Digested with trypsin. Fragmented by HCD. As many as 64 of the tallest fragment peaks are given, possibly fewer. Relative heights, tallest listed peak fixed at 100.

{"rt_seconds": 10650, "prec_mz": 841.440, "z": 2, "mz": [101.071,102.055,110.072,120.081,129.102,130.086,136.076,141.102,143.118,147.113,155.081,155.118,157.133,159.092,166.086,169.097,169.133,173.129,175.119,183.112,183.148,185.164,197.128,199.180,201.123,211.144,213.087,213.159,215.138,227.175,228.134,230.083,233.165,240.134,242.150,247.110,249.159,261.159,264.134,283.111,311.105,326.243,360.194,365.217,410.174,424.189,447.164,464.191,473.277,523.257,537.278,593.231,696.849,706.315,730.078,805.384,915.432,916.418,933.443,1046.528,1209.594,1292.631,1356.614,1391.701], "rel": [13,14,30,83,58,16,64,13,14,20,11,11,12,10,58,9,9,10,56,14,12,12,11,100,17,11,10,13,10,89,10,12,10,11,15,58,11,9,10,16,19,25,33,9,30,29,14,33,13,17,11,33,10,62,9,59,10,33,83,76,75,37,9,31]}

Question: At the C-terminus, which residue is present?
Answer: Residue: arginine (R).

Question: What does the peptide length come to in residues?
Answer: 13 residues.

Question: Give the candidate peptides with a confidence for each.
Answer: IIVM[+15.9949]YLQVLEC[+57.0215]ER 0.99

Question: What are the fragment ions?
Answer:
ion	m/z
a(2)	199.180
b(2)	227.175
y(7)	933.443
y(8)	1046.528
y(9)	1209.594
Imm-Y	136.076
y(5)	706.315
y(6)	805.384
internal VM[+15.9949]	247.110
y(1)	175.119
y(10)-CH4SO	1292.631
y(3)	464.191
internal IVM[+15.9949]	360.194
y(4)	593.231
y(7)-NH3	916.418
y(11)-CH4SO	1391.701
internal VM[+15.9949]Y	410.174
internal M[+15.9949]YL	424.189
b(3)	326.243
internal M[+15.9949]Y	311.105
internal IVM[+15.9949]Y	523.257
internal M[+15.9949]Y-CO	283.111
internal LQ	242.150
Imm-E	102.055
y(3)-NH3	447.164
Imm-Q	101.071
b(4)	473.277
internal IV	213.159
internal IV-CO	185.164
y(7)-H2O	915.432
internal QV	228.134
y(10)	1356.614

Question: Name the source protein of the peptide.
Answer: Cyclin-L1 (CCNL1, Q9UK58), residues 204 to 216; the same sequence is also encoded elsewhere (other genes: 1).